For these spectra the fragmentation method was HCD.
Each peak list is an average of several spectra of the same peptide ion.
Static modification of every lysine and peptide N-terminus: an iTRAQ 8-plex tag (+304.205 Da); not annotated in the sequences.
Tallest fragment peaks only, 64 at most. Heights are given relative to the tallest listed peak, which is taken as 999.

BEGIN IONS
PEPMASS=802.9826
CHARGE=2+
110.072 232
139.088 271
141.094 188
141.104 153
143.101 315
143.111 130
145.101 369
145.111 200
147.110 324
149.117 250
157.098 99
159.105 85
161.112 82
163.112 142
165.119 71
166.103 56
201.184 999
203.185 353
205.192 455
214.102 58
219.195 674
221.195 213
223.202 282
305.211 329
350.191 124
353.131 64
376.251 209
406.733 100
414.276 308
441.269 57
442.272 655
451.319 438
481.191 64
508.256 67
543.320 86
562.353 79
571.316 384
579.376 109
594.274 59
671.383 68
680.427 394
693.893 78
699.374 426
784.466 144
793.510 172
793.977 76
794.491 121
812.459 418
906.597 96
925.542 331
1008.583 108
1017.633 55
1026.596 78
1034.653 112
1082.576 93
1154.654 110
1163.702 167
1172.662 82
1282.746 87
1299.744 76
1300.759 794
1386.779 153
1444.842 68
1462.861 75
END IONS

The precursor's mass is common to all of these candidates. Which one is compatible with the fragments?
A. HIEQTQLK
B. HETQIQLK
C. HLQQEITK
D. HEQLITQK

D, which is HEQLITQK. Totals of matched b and y ions: 7 for A, 6 for B, 5 for C and 15 for D.

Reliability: 99%
Annotation:
- b(1), 442.272
- y(1), 451.319
- b(3), 699.374
- b(4), 812.459
- y(3), 680.427
- b(2), 571.316
- b(5), 925.542
- tag ion, 305.211
- a(1), 414.276
- imm. H, 110.072
- y(4), 793.510
- y(7), 1163.702
- a(4), 784.466
- precursor-H2O++ isotope, 794.491
- y(6), 1034.653
- b(7), 1154.654
- y(2), 579.376
- b(6)-H2O, 1008.583
- b(4)++, 406.733
- y(5), 906.597
- a(2), 543.320
- y(2)-NH3, 562.353
- b(6), 1026.596
- precursor-H2O++, 793.977
- a(3), 671.383
- y(6)-NH3, 1017.633